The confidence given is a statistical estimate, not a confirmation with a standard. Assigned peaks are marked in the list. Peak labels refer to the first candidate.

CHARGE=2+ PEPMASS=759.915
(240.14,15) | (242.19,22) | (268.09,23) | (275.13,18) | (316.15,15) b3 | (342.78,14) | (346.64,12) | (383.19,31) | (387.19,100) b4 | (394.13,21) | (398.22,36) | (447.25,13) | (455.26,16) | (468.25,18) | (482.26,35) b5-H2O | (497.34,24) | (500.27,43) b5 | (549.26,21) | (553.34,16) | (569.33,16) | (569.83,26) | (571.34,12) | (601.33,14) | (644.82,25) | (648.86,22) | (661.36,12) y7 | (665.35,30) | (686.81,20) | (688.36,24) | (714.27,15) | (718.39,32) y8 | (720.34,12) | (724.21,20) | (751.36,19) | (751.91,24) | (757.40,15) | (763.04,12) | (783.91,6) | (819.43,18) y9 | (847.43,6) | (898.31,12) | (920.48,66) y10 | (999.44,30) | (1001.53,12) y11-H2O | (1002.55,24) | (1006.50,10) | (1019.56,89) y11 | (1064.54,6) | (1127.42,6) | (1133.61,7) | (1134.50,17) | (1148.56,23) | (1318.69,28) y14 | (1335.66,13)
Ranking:
- TVDAIVTTGGTGLTGR (99%)
Modifications: none
Formula: C63H111N19O24
Calculated mass: 1517.8049 Da
Share of listed intensity explained: 37%
Cleavages seen: 8 of 15
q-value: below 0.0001
Protein: Molybdenum cofactor biosynthesis protein B (moaB, A0A0H3C3L0)
Taxon: Caulobacter vibrioides
Precursor neutral mass: 1517.815 Da
Order taken from the database: T1-V2, G10-R16

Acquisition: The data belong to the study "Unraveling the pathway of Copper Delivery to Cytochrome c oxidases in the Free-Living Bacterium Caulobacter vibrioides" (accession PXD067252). Derived from Caulobacter vibrioides NA1000. Sample conditions: strain: NA1000; material: whole cells. Protein digestion was performed with trypsin. Instrument for these spectra: timsTOF Pro.